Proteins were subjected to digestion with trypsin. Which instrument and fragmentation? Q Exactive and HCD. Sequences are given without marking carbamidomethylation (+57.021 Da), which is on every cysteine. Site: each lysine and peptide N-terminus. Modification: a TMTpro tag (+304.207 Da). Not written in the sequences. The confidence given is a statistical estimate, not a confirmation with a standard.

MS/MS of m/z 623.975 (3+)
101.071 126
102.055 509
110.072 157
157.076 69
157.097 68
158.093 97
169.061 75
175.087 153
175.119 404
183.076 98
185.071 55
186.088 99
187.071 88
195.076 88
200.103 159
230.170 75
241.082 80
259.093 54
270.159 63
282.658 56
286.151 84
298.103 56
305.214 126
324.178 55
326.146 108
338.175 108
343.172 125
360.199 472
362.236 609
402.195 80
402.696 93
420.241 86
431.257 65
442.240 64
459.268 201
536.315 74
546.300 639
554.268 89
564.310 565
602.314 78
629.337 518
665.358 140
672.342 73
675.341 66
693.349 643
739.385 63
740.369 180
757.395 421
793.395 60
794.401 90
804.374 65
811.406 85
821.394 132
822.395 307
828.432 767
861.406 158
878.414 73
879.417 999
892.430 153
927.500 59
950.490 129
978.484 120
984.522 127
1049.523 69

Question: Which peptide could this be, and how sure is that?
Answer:
#1 GW(+15.99)EEGVAQM(+15.99)SVGQR	highly likely, 90%

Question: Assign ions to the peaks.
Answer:
175.119: y_1+
360.199: y_3+
459.268: y_4+
546.300: y_5+
821.394: y_7+
892.430: y_8+
362.236: b_1+
564.310: b_2+
693.349: b_3+
822.395: b_4+
879.417: b_5+
978.484: b_6+
1049.523: b_7+
158.093: y_1-NH3+
286.151: y_2-NH3+
343.172: y_3-NH3+
442.240: y_4-NH3+
629.337: y_6-CH4SO+
757.395: y_7-CH4SO+
402.195: y_7-H2O++
828.432: y_8-CH4SO+
927.500: y_9-CH4SO+
984.522: y_10-CH4SO+
675.341: b_3-H2O+
861.406: b_5-H2O+
536.315: a_2+
665.358: a_3+
794.401: a_4+
950.490: a_6+
157.097: int. GV
169.061: int. EG-H2O
186.088: int. GQ
187.071: int. EG
200.103: int. AQ
241.082: int. EE-H2O
259.093: int. EE
101.071: imm Q
102.055: imm E
305.214: cleaved tag

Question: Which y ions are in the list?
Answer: y1, y3, y4, y5, y7 and y8.

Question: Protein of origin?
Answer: Peptidyl-prolyl cis-trans isomerase FKBP1A (FKBP1A, P62942), residues 59 to 72.